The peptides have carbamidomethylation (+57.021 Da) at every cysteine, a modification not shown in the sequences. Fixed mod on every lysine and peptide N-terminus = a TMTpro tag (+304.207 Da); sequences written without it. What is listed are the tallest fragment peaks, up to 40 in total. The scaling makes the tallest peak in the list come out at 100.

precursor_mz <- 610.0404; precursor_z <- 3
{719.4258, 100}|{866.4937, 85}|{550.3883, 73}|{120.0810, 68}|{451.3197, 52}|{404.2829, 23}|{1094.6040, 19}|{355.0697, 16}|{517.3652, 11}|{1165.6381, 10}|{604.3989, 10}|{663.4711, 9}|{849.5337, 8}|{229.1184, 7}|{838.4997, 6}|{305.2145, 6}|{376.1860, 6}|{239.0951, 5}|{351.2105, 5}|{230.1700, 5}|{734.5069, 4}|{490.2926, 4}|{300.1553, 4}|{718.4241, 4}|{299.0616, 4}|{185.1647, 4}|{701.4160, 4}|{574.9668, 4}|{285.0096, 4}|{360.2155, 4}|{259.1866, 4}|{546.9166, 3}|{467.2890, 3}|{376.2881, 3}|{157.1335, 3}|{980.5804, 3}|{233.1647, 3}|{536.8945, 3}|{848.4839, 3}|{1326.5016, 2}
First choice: VLSDFIDAIVK
Conf.: 0.99
Molecular formula: C73[13C]14H144N14[15N]4O23; Calculated mass: 1827.1003 Da; Precursor mass error: -0.5 ppm; Bonds covered: 10 of 10; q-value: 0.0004; Organism: Python bivittatus
Peaks accounted for: 120.0810 imm F | 229.1184 int. ID | 300.1553 int. IDA | 305.2145 cleaved tag | 376.1860 int. DFI | 376.2881 a_1 | 404.2829 b_1 | 451.3197 y_1 | 517.3652 b_2 | 550.3883 y_2 | 604.3989 b_3 | 663.4711 y_3 | 701.4160 b_4-H2O | 719.4258 b_4 | 734.5069 y_4 | 838.4997 a_5 | 848.4839 b_5-H2O | 849.5337 y_5 | 866.4937 b_5 | 1094.6040 b_7 | 1165.6381 b_8

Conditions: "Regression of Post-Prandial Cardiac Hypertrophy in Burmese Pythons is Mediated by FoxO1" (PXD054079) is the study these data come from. Sample species: Python bivittatus. Conditions of this sample: material: heart ventricle tissue; mixed: pooled feeding timepoints (TMT multiplex). Proteolysis: trypsin. The experiment used Q Exactive HF-X as its mass spectrometer. These are deconvoluted peaks, so an ion of higher charge, the precursor included, can appear at its 1+ m/z.